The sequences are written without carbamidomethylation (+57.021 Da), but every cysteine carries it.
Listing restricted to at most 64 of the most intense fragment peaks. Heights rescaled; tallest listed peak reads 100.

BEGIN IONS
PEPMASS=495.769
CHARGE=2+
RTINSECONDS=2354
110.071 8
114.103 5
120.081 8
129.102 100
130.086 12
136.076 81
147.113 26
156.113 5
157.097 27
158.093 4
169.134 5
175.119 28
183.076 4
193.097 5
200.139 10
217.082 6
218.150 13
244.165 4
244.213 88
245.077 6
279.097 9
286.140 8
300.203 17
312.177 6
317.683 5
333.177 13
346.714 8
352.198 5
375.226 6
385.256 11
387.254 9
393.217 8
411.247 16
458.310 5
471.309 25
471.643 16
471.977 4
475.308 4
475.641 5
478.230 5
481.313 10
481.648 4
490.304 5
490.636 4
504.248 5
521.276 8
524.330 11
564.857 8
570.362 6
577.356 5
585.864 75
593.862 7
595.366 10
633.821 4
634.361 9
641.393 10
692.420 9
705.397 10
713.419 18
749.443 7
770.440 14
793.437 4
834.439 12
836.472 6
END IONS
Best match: GVEALQM[+15.9949]VK, 0.99
Share of listed intensity explained: 28%; Bonds covered: 6 of 8; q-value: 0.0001; Protein: Leucine rich repeat protein (EHI_042890, C4M657); Measured neutral mass: 989.523 Da; Stretches of unproven order: G1-V2, M7-V8
Interpreted peaks: 129.10: a2, 130.09: y1-NH3, 147.11: y1, 157.10: b2, 286.14: b3, 317.68: y5++, 393.22: y3, 504.25: y4-NH3, 521.28: y4, 570.36: y5-CH4SO, 634.36: y5, 705.40: y6, 770.44: y7-CH4SO, 834.44: y7

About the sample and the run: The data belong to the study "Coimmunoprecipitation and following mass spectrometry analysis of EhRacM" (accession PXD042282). Species sampled: Entamoeba histolytica HM-1:IMSS. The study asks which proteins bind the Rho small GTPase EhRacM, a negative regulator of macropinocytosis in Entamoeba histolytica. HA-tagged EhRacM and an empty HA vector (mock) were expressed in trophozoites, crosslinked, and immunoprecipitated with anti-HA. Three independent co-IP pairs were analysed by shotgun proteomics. Conditions of this sample: strain: HM-1:IMSS; material: trophozoites; genotype: HA-EhRacM overexpression; treatment: DSP crosslinking; medium: BIS medium; extract: anti-HA co-immunoprecipitation eluate. Proteins were proteolysed with trypsin. The spectra were recorded on Orbitrap Fusion Lumos.